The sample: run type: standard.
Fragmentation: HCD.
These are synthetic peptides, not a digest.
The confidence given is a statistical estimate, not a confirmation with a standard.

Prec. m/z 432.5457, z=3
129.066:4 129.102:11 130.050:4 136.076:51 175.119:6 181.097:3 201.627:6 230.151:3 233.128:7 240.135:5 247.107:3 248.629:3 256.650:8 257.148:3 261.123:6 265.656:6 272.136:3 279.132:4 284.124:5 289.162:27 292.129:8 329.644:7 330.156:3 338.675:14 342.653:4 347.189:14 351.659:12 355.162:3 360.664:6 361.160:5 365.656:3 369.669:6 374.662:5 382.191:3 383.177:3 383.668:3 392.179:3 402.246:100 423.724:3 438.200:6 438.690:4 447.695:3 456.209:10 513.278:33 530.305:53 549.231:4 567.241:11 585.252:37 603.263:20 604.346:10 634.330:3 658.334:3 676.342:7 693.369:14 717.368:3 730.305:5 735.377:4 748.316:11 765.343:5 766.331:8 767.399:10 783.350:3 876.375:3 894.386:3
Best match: EKDTEYQLNR 99%
Calculated monoisotopic mass: 1294.6153 Da | Mass error: -0.1 ppm | Cleavages seen: 5 of 9 | Measured neutral mass: 1294.615 Da | Stretches of unproven order: E1-E5
Peak labels: 175.12 -> y1, 289.16 -> y2, 402.25 -> y3, 201.63 -> y3++, 530.31 -> y4, 265.66 -> y4++, 693.37 -> y5, 347.19 -> y5++, 603.26 -> b5, 766.33 -> b6, 383.67 -> b6++, 894.39 -> b7, 447.70 -> b7++, 272.14 -> y2-NH3, 513.28 -> y4-NH3, 676.34 -> y5-NH3, 338.68 -> y5-NH3++, 240.14 -> b2-H2O, 355.16 -> b3-H2O, 456.21 -> b4-H2O, 585.25 -> b5-H2O, 748.32 -> b6-H2O, 374.66 -> b6-H2O++, 876.38 -> b7-H2O, 438.69 -> b7-H2O++, 230.15 -> a2, 292.13 -> internal YQ, 136.08 -> imm. Y